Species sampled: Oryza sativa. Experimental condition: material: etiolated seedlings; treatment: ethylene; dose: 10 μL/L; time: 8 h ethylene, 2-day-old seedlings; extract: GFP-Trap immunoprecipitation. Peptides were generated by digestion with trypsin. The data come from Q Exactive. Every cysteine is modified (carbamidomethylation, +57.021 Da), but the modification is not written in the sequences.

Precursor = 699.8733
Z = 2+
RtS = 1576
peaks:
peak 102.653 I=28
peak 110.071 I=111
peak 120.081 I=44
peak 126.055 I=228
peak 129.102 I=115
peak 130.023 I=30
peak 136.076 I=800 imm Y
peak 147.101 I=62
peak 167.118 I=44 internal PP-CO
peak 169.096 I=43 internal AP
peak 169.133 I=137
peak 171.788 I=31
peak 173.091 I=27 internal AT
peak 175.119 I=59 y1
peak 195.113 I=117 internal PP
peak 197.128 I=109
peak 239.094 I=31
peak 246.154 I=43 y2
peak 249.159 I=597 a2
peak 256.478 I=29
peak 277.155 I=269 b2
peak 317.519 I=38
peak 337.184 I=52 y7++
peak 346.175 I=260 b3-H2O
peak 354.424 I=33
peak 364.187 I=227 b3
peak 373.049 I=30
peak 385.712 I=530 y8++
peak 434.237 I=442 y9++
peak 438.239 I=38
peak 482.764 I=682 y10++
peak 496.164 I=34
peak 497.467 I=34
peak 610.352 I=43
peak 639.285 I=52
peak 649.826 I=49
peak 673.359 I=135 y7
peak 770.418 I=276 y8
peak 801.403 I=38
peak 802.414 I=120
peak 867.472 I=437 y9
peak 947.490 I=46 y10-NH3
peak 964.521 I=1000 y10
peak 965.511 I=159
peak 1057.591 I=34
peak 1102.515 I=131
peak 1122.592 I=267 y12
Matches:
1) YISAPPPPASATAR [very strong, 99%]
Modified residues: none
Theoretical neutral mass: 1397.7303 Da
Mass error: +1.2 ppm
Share of listed intensity explained: 78%
Bond coverage: 8 of 13
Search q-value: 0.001